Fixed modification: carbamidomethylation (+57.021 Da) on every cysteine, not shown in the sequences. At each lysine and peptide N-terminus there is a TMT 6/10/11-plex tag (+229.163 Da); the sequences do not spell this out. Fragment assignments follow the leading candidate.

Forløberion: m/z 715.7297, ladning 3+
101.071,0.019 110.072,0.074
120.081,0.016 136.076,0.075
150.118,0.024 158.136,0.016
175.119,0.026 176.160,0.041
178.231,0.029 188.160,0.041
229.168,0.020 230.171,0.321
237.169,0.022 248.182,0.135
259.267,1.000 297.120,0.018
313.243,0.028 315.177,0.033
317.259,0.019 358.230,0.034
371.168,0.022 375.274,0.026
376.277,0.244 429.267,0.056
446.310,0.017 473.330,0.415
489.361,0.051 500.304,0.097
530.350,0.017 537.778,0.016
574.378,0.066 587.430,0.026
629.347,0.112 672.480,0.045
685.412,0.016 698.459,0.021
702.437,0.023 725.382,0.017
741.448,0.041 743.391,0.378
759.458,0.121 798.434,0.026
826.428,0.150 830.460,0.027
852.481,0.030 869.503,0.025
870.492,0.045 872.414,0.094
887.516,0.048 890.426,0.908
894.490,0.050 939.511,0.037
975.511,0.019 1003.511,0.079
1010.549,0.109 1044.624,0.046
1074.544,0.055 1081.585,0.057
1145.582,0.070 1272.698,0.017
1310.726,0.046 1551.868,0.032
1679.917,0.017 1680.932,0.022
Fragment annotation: 376.277 is y(1), 473.330 is y(2), 237.169 is y(2)++, 574.378 is y(3), 702.437 is y(4), 759.458 is y(5), 887.516 is y(6), 894.490 is y(15)++, 358.230 is b(1), 429.267 is b(2), 500.304 is b(3), 629.347 is b(4), 743.391 is b(5), 890.426 is b(6), 1003.511 is b(7), 1074.544 is b(8), 1145.582 is b(9), 685.412 is y(4)-NH3, 741.448 is y(5)-H2O, 869.503 is y(6)-H2O, 870.492 is y(6)-NH3, 725.382 is b(5)-H2O, 826.428 is b(6)-CH4SO, 872.414 is b(6)-H2O, 939.511 is b(7)-CH4SO, 1010.549 is b(8)-CH4SO, 1081.585 is b(9)-CH4SO, 975.511 is a(7), 101.071 is Q immonium, 230.171 is whole tag
Rank 1: QAAENM[Oxidation]LAAIQGQTPK
Match probability: 50%
Alternative assignments: QAAENM[Oxidation]IAAIQGQTPK (50%)
Neutral mass: 2144.167 Da

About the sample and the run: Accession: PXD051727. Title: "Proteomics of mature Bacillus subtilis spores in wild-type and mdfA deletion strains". Organism of origin: Bacillus subtilis PY79. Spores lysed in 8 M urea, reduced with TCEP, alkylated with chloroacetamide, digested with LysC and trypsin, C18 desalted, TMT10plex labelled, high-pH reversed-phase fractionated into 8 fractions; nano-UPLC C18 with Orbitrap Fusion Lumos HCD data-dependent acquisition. Sample details: strain: PY79; material: mature spores; extract: high pH reversed-phase peptide fraction; fraction: 4. The protein sample was treated with trypsin for digestion.